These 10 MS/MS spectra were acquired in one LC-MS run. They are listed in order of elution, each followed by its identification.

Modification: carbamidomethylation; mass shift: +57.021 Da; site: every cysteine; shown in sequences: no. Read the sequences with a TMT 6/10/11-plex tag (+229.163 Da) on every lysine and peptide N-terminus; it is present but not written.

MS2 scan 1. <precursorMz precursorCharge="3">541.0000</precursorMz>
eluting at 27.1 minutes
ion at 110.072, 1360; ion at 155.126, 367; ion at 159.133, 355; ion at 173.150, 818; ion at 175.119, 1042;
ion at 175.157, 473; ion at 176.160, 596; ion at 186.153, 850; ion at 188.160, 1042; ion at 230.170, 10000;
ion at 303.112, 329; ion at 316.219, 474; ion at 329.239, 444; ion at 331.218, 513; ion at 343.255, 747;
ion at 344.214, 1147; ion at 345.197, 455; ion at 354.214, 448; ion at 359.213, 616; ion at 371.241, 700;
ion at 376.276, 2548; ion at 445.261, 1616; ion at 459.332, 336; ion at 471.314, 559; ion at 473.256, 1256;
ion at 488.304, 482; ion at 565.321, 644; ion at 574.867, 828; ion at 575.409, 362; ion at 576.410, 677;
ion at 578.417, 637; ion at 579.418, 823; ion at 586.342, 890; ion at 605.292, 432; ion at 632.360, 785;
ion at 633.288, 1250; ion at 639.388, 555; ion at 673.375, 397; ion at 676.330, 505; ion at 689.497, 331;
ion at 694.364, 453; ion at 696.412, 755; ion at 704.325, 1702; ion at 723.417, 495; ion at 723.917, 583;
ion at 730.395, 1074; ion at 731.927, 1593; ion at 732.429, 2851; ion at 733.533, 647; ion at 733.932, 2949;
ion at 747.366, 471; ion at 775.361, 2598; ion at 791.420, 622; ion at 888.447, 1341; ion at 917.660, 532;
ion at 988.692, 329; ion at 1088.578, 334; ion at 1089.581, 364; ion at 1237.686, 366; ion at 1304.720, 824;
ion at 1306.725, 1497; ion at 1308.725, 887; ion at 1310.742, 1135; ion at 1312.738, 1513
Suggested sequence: NECAAIKK (90%)
Monoisotopic mass: 1619.9637 Da
Bonds covered: 7 of 7
From protein: Histone-lysine N-methyltransferase Smyd1 (Smyd1, P97443)
Stretches of unproven order: none
Interpreted peaks: tag ion (230.170); internal CAA (303.112); a1 (316.219); b1 (344.214); y1 (376.276); a2 (445.261); y4++ (459.332); b2 (473.256); y6++ (574.867); a3 (605.292); b3 (633.288); y7++ (639.388); a4 (676.330); b4 (704.325); y2 (733.533); a5 (747.366); b5 (775.361); b6 (888.447); y4 (917.660); y5 (988.692)

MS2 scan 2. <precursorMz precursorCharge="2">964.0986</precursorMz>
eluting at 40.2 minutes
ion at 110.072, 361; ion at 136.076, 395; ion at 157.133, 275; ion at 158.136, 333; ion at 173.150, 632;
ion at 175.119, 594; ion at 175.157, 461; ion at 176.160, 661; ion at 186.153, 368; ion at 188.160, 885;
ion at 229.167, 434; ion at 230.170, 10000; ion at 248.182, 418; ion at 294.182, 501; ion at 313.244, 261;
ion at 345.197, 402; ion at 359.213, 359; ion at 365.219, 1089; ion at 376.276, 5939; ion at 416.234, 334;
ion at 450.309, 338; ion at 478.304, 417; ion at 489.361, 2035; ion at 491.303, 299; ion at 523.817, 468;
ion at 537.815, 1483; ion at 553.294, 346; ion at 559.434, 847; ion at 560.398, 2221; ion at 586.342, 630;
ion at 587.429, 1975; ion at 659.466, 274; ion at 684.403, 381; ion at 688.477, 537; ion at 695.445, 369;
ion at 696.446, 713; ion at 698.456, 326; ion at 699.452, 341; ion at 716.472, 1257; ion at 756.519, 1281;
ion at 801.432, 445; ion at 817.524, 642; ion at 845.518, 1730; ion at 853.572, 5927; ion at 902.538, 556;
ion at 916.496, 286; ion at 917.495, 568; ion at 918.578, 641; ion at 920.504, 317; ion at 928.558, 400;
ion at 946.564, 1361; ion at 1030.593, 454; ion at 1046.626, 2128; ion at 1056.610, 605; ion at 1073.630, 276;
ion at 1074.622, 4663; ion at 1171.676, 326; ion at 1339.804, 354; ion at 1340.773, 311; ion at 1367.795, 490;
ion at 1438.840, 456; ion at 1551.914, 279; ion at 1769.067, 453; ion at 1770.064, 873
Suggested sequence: KEETQPPVALK (99%)
Monoisotopic mass: 1926.1758 Da
Bonds covered: 10 of 10
From protein: SERPINE1 mRNA-binding protein 1 (Serbp1, Q9CY58)
Stretches of unproven order: none
Interpreted peaks: tag ion (230.170); internal PPV (294.182); internal PPVA (365.219); y1 (376.276); internal PPVAL (478.304); y2 (489.361); b5++ (537.815); a1 (559.434); y3 (560.398); b6++ (586.342); b1 (587.429); y4 (659.466); b8++ (684.403); a2 (688.477); b2-H2O (698.456); b2-NH3 (699.452); b2 (716.472); y5 (756.519); a3 (817.524); b3 (845.518); y6 (853.572); b4-H2O (928.558); b4 (946.564); a5 (1046.626); b5-H2O (1056.610); b5 (1074.622); b6 (1171.676); a8 (1339.804); y10 (1340.773); b8 (1367.795); b9 (1438.840); b10 (1551.914)

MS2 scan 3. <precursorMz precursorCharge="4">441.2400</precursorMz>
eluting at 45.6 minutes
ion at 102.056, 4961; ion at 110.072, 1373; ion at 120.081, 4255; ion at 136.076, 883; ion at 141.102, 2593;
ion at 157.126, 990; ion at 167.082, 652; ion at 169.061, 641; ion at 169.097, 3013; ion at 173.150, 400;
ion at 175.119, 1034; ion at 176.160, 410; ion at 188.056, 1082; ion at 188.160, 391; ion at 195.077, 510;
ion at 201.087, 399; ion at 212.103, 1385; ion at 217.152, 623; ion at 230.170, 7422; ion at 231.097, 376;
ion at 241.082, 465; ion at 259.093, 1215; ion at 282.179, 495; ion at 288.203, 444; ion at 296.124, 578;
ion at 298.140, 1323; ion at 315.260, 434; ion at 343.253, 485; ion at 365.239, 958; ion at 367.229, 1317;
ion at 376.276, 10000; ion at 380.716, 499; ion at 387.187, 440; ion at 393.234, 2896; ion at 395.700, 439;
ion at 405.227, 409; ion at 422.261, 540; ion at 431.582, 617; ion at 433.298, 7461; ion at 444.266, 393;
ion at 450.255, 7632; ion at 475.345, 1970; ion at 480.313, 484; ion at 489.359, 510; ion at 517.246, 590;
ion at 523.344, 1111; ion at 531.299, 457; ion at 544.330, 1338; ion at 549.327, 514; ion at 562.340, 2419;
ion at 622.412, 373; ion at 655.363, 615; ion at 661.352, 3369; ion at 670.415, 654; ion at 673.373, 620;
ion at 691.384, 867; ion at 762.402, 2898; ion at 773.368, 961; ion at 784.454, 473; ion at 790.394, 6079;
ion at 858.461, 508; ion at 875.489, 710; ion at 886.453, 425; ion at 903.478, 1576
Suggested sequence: YGPNELPAEEGK (90%)
Monoisotopic mass: 1760.9351 Da
Bonds covered: 9 of 11
From protein: Sarcoplasmic/endoplasmic reticulum calcium ATPase 1 (Atp2a1, Q8R429)
Stretches of unproven order: P3-N4, P7-A8
Interpreted peaks: E immonium (102.056); Y immonium (136.076); internal PA-CO (141.102); internal PA (169.097); internal AE (201.087); internal PN (212.103); y2++ (217.152); tag ion (230.170); internal EE-CO (231.097); internal EE-H2O (241.082); internal EE (259.093); internal LPA (282.179); internal PAE (298.140); a1 (365.239); y1 (376.276); b1 (393.234); a2 (422.261); y2 (433.298); b2 (450.255); y3-H2O (544.330); y3 (562.340); b4 (661.352); y4-H2O (673.373); y4 (691.384); a5 (762.402); b5-NH3 (773.368); b5 (790.394); a6 (875.489); b6-NH3 (886.453); b6 (903.478)

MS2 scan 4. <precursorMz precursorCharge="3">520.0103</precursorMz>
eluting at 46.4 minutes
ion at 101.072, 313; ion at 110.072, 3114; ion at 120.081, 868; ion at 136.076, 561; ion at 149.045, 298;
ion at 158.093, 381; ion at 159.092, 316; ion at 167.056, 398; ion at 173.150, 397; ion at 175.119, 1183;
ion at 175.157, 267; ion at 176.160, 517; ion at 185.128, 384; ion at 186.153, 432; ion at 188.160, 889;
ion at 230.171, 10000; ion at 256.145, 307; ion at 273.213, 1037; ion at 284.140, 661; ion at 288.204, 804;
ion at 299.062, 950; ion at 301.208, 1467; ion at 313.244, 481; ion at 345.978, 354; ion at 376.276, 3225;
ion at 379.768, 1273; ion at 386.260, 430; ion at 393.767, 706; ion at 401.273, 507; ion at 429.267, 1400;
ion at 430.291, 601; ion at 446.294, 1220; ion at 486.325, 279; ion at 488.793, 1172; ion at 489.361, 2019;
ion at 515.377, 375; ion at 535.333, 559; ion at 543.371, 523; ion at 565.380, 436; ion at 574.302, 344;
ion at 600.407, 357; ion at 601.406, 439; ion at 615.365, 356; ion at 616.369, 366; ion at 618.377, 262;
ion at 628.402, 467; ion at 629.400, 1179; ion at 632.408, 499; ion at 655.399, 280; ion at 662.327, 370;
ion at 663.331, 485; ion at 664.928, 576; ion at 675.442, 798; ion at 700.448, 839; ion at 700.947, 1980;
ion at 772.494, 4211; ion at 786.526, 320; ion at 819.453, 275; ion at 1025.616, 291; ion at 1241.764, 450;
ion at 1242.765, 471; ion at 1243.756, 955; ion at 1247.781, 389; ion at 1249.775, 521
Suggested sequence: AQKPWLK (99%)
Monoisotopic mass: 1557.0011 Da
Bonds covered: 6 of 6
From protein: Protein kinase C and casein kinase II substrate protein 3 (Pacsin3, Q99JB8)
Stretches of unproven order: none
Interpreted peaks: Q immonium (101.072); W immonium (159.092); tag ion (230.171); a1 (273.213); b1 (301.208); y1 (376.276); b3++ (393.767); a2 (401.273); b2 (429.267); y2 (489.361); b5++ (535.333); y5++ (565.380); y3 (675.442); y4 (772.494); b3 (786.526)

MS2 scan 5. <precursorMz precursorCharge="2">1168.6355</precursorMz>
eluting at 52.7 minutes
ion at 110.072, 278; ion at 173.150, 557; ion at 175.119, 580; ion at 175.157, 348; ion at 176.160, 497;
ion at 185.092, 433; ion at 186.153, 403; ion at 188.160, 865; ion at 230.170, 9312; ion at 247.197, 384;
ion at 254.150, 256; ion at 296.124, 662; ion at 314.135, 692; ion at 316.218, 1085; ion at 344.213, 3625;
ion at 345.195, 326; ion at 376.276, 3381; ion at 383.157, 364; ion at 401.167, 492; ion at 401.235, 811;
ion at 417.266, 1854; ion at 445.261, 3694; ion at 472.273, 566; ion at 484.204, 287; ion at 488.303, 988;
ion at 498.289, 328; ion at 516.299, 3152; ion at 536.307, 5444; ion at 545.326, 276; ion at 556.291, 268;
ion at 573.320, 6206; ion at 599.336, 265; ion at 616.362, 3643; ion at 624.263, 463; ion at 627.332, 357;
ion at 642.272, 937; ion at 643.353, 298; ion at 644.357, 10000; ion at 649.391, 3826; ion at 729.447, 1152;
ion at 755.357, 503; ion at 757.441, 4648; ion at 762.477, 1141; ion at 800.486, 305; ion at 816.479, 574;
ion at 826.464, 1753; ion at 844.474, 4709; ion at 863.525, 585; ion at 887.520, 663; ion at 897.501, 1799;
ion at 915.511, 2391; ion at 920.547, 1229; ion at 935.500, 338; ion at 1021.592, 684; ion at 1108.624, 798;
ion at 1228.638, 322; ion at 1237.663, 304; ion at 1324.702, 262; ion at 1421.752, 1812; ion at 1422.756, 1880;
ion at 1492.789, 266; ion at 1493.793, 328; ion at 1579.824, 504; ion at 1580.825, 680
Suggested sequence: NTAGAISAPSESTGTIICK (99%)
Monoisotopic mass: 2335.2459 Da
Bonds covered: 18 of 18
From protein: Titin (Ttn, A2ASS6)
Stretches of unproven order: none
Interpreted peaks: internal PS (185.092); tag ion (230.170); internal PSE-H2O (296.124); internal PSE (314.135); a1 (316.218); b1 (344.213); y1 (376.276); internal PSES (401.167); a2 (417.266); b2 (445.261); a3 (488.303); b3-H2O (498.289); b3 (516.299); y2 (536.307); a4 (545.326); b4-NH3 (556.291); b4 (573.320); a5 (616.362); b5-NH3 (627.332); b5 (644.357); y3 (649.391); a6 (729.447); b6 (757.441); y4 (762.477); a7 (816.479); b7-H2O (826.464); b7 (844.474); y5 (863.525); a8 (887.520); b8-H2O (897.501); b8 (915.511); y6 (920.547); y7 (1021.592); y8 (1108.624); b11 (1228.638); y9 (1237.663); y10 (1324.702); y11 (1421.752); y11 iso1 (1422.756); y12 (1492.789); y12 iso1 (1493.793); y13 (1579.824); y13 iso1 (1580.825)

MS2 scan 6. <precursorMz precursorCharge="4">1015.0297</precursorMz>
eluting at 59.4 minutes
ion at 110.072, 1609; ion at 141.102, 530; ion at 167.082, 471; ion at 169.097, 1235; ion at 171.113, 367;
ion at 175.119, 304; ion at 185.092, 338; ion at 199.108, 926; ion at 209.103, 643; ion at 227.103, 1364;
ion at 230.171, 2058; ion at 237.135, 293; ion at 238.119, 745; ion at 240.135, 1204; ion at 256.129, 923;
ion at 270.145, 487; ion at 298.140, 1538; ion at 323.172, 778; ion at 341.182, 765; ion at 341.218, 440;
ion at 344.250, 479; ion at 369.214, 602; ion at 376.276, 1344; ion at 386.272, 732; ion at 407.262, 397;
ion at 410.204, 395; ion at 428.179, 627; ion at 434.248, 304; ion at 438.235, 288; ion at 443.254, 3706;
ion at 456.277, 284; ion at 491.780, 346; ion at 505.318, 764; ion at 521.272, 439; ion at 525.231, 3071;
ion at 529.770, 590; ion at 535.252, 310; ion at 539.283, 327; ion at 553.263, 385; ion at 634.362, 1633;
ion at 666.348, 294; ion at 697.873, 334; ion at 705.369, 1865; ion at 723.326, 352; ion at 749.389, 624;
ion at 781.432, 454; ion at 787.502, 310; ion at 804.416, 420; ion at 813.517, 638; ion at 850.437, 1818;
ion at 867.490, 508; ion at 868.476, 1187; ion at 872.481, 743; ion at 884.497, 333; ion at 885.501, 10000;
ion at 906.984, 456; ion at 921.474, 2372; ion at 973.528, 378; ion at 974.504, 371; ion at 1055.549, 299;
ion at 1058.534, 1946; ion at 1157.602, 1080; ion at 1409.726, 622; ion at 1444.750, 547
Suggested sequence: RSPLSDPPSQDPTPAATPEAPSAISTVVHATDEEK (90%)
Monoisotopic mass: 4056.0693 Da
Bonds covered: 16 of 34
From protein: Transforming acidic coiled-coil-containing protein 2 (Tacc2, Q9JJG0)
Stretches of unproven order: S2-D6, P8-D11, P12-T13, P14-T17, P18-A20, P21-I24, S25-V27
Interpreted peaks: H immonium (110.072); internal PA-CO (141.102); internal SP-H2O (167.082); internal PA (169.097); internal PT-CO (171.113); internal SP (185.092); internal PT (199.108); internal HA (209.103); internal PE (227.103); tag ion (230.171); internal VH (237.135); internal APS-H2O (238.119); internal PAA (240.135); internal APS (256.129); internal TPA (270.145); internal PEA (298.140); internal TPAA (341.182); internal PSAI (369.214); y1 (376.276); b1 (386.272); internal PPSQ (410.204); internal PSQD (428.179); b6-H2O++ (434.248); internal PTPAA (438.235); b6++ (443.254); b2-NH3 (456.277); b7++ (491.780); y2 (505.318); internal PPSQD (525.231); y7++ (529.770); internal PTPAAT (539.283); internal PEAPSA (553.263); y3 (634.362); b11++ (705.369); y4 (749.389); b13++ (804.416); y5 (850.437); b6-H2O (867.490); b6-NH3 (868.476); b6 (885.501); y15++ (906.984); y6 (921.474); b17++ (974.504); y18++ (1055.549); y7 (1058.534); y8 (1157.602); b11 (1409.726); y11 (1444.750)

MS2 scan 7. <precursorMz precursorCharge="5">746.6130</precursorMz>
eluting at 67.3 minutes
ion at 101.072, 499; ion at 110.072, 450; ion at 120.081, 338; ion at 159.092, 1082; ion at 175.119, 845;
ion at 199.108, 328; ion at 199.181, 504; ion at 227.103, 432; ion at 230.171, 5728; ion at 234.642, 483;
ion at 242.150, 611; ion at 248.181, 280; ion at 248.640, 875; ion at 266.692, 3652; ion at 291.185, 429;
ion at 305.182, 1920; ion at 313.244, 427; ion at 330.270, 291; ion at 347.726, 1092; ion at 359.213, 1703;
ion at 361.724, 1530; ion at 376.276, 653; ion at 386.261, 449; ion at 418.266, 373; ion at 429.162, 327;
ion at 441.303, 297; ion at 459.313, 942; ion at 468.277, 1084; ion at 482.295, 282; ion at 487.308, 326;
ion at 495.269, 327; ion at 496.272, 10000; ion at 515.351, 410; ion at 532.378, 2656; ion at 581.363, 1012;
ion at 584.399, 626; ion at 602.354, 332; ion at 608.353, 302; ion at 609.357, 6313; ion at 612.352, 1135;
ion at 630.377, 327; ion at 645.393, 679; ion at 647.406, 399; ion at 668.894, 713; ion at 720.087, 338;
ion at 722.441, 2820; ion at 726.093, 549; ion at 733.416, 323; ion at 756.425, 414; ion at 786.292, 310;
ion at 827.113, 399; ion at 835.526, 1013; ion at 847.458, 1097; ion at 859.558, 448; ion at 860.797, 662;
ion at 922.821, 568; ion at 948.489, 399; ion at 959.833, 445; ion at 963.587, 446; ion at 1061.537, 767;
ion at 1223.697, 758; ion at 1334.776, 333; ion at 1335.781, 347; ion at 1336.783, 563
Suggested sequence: EHIIIQWTKPESDGGNEISNYLVDKR (99%)
Monoisotopic mass: 3728.0142 Da
Bonds covered: 18 of 25
From protein: Titin (Ttn, A2ASS6)
Stretches of unproven order: P10-E11, S12-D13, G14-N16, S19-Y21, L22-V23
Interpreted peaks: Q immonium (101.072); H immonium (110.072); W immonium (159.092); y1 (175.119); internal PE-CO (199.108); internal PE (227.103); tag ion (230.171); internal IQ (242.150); b2++ (248.640); y2++ (266.692); b3++ (305.182); b1 (359.213); b4++ (361.724); b5++ (418.266); internal PESD (429.162); internal TK-H2O (441.303); internal TK (459.313); a2 (468.277); b6++ (482.295); b2 (496.272); y2-NH3 (515.351); y2 (532.378); a3 (581.363); b3 (609.357); y8++ (612.352); y3-NH3 (630.377); internal WTK (645.393); y3 (647.406); y9++ (668.894); b4 (722.441); y10++ (733.416); y18+++ (827.113); b5 (835.526); y13++ (847.458); y5 (859.558); y19+++ (860.797); y20+++ (922.821); y15++ (948.489); b6 (963.587); y17++ (1061.537); y8 (1223.697); y9 (1336.783)

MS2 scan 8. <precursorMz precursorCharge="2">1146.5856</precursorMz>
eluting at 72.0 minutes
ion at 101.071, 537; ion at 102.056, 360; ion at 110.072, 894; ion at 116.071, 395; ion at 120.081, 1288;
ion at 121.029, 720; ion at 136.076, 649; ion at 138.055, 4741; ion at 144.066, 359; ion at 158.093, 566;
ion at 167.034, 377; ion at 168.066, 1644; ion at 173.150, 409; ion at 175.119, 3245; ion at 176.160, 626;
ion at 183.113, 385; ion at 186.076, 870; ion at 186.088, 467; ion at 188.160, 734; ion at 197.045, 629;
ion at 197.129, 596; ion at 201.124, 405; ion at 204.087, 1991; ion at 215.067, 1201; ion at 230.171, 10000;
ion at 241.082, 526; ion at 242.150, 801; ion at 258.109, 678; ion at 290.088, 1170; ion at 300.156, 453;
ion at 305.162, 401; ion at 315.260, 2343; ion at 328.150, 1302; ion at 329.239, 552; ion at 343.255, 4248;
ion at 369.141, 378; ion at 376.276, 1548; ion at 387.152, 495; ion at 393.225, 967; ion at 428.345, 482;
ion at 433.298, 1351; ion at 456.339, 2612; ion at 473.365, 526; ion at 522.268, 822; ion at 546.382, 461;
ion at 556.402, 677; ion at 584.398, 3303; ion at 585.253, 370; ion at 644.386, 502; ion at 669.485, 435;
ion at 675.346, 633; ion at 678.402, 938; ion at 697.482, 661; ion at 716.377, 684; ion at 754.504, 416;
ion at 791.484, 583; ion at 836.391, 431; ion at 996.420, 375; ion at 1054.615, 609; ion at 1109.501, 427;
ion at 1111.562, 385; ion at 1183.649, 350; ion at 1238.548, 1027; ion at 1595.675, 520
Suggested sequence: LLQLGQGDELCGQEEAFR (99%)
Monoisotopic mass: 2291.1419 Da
Bonds covered: 12 of 17
From protein: Nitric oxide synthase 3 (Nos3, P70313)
Stretches of unproven order: Q6-D8, G12-E14, A16-F17
Interpreted peaks: Q immonium (101.071); E immonium (102.056); F immonium (120.081); y1-NH3 (158.093); y1 (175.119); tag ion (230.171); y2-NH3 (305.162); a1 (315.260); b1 (343.255); internal QEE-H2O (369.141); internal QEE (387.152); y3 (393.225); a2 (428.345); b2 (456.339); y4 (522.268); a3 (556.402); b3 (584.398); a4 (669.485); b4 (697.482); b5 (754.504); y7 (836.391); y8 (996.420); b8 (1054.615); y9 (1109.501); b9 (1183.649); y10 (1238.548); y14 (1595.675)

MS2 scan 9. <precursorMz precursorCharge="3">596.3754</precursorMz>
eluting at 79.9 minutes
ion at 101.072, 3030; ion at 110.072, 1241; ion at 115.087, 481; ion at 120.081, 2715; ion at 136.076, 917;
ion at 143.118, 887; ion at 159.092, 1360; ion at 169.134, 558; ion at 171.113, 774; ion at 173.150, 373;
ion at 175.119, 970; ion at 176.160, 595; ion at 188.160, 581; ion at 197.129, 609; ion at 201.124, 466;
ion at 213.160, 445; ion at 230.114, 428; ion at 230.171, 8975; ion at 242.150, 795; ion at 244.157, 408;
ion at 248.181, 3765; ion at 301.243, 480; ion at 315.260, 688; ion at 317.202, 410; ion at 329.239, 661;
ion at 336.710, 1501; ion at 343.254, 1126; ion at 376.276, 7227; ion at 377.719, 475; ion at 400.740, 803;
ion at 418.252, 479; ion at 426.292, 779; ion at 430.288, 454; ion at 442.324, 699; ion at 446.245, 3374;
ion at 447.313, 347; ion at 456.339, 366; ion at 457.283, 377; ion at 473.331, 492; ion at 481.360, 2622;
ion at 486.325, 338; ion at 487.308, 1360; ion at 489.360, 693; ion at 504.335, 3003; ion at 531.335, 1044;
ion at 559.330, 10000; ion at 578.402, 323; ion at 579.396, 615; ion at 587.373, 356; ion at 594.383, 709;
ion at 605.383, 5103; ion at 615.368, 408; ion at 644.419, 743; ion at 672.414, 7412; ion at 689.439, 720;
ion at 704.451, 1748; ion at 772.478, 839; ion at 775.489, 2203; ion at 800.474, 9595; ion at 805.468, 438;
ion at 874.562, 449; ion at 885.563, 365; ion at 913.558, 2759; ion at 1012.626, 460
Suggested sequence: SELIQLVAVTQK (99%)
Monoisotopic mass: 1786.0970 Da
Bonds covered: 11 of 11
Stretches of unproven order: none
Interpreted peaks: Q immonium (101.072); internal VA-CO (143.118); internal VA (171.113); internal VT (201.124); internal LV (213.160); internal TQ (230.114); tag ion (230.171); internal IQ (242.150); y2-NH3++ (244.157); b1 (317.202); y1 (376.276); a2 (418.252); b2 (446.245); y2-H2O (486.325); y2-NH3 (487.308); y2 (504.335); a3 (531.335); b3 (559.330); y3-H2O (587.373); y3 (605.383); a4 (644.419); b4 (672.414); y4 (704.451); a5 (772.478); y5 (775.489); b5 (800.474); y6 (874.562); a6 (885.563); b6 (913.558); b7 (1012.626)

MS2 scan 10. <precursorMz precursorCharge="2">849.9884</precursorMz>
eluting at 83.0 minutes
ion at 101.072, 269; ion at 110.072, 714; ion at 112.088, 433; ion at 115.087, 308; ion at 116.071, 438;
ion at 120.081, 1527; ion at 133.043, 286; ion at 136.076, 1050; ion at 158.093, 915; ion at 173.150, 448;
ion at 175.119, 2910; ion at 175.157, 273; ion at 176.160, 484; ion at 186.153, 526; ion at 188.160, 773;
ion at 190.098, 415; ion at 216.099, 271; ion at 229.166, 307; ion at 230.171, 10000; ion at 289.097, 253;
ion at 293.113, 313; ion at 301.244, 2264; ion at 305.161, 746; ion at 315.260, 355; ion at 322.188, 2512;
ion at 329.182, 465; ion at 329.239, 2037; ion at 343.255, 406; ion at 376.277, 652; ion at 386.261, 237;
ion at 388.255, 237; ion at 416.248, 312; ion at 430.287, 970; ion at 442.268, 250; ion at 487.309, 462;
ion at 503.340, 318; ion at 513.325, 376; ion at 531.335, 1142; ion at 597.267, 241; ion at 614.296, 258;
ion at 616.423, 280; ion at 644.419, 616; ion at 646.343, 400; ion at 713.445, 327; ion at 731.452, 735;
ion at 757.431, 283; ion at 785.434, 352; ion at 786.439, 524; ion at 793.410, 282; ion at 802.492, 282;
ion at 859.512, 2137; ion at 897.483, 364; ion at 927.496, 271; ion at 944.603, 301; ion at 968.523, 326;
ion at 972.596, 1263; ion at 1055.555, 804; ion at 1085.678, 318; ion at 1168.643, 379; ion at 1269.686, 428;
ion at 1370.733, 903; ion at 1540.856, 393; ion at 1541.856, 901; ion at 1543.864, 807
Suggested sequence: VTTISAGLIYEFR (99%)
Monoisotopic mass: 1697.9555 Da
Bonds covered: 11 of 12
From protein: Titin (Ttn, A2ASS6)
Stretches of unproven order: Y10-E11
Interpreted peaks: R-NH3 immonium (112.088); F immonium (120.081); Y immonium (136.076); y1-NH3 (158.093); y1 (175.119); internal SAG (216.099); tag ion (230.171); internal YE (293.113); a1 (301.244); y2-NH3 (305.161); y2 (322.188); internal ISAG (329.182); b1 (329.239); b2 (430.287); a3 (503.340); b3-H2O (513.325); b3 (531.335); y4-NH3 (597.267); y4 (614.296); a4 (616.423); b4 (644.419); b5-H2O (713.445); b5 (731.452); b6 (802.492); b7 (859.512); y7 (897.483); a8 (944.603); y8 (968.523); b8 (972.596); y9 (1055.555); b9 (1085.678); y10 (1168.643); y11 (1269.686); y12 (1370.733)

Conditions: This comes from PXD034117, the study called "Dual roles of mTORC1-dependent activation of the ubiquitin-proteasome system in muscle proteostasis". The sample is from Mus musculus. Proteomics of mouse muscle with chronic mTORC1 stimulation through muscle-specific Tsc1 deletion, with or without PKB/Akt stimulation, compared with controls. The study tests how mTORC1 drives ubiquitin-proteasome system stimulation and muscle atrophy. Recorded for this sample: material: skeletal muscle. The proteins were cleaved with trypsin. Acquisition instrument: Q Exactive HF.